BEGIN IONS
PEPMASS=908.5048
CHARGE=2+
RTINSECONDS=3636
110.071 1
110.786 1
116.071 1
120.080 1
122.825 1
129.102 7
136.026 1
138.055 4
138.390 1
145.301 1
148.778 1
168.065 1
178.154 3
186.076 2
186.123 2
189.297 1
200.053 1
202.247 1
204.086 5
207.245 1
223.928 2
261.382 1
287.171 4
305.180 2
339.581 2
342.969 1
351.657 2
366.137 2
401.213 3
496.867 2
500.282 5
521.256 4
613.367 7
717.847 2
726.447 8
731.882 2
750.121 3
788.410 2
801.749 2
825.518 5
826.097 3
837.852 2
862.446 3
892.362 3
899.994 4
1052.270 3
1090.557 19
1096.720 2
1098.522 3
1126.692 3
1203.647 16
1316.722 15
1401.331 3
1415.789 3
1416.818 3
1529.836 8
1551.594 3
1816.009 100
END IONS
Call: TGKNVLIVEDIIDTGKT
ID confidence: confident, 99%
Other possibilities: none
Modifications: none
Molecular formula: C79H138N20O28
Share of listed intensity explained: 70%
Order taken from the database: T1-K3, D10-I12, D13-T14, G15-T17
Ion assignments:
- 287.171: b3
- 305.180: y3
- 401.213: b4
- 500.282: b5
- 521.256: y5
- 613.367: b6
- 726.447: b7
- 825.518: b8
- 862.446: y8
- 899.994: prec-NH3 2+
- 1090.557: y10
- 1203.647: y11
- 1316.722: y12
- 1415.789: y13
- 1529.836: y14
- 1816.009: prec

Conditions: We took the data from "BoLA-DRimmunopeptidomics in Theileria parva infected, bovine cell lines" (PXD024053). Sampled organism(s): Bos taurus. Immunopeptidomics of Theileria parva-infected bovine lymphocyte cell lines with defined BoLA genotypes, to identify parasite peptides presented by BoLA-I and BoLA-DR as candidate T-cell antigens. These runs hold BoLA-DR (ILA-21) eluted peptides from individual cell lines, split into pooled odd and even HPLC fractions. Prep note: protease digestion skipped.